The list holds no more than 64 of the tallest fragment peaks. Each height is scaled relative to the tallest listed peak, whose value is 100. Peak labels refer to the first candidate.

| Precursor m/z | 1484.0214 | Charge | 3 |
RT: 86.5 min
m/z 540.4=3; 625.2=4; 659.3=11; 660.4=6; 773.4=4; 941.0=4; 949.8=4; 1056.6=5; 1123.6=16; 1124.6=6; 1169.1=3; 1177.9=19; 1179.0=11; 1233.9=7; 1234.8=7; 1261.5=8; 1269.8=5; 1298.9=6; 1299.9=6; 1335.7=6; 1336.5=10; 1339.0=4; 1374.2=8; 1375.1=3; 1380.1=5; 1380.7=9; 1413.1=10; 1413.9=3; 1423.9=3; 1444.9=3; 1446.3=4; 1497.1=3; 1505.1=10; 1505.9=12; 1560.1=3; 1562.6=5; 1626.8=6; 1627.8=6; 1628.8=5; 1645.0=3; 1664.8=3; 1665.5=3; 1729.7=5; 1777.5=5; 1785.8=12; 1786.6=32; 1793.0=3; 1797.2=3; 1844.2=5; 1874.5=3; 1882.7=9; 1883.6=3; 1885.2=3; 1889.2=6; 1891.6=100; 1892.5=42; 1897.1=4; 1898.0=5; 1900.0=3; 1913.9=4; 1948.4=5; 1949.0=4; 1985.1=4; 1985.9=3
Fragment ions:
659.3 → y_5
660.4 → y_5 13C
1123.6 → y_9
1124.6 → y_9 13C
1177.9 → y_20++
1269.8 → y_22++
1335.7 → y_11
1413.1 → b_24++ or y_36+++
1505.1 → y_26++
1562.6 → y_27++
1626.8 → y_14
1627.8 → y_14 13C
1785.8 → y_30++
Possible peptides:
- DVVNELPNPWYDYVAHALPFPDRDAGYPDEYGDLGQWR: good, 90%
Modifications: none
Monoisotopic mass: 4449.0403 Da
Bond coverage: 9 of 37
Measured neutral mass: 4449.042 Da
Order taken from the database: D1-N8, P9-Y11, Y13-H16, A17-L18, P19-D24, A25-Y27, P28-D29, E30-D33, L34-R38

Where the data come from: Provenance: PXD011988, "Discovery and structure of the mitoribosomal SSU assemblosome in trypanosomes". Sampled organism(s): Trypanosoma brucei brucei TREU927. Recorded for this sample: strain: TREU927; material: affinity-purified mitoribosomal small subunit assembly intermediate. Cleaved with trypsin. The data come from LTQ Orbitrap Elite. Fragment m/z values are accurate only to about 0.5.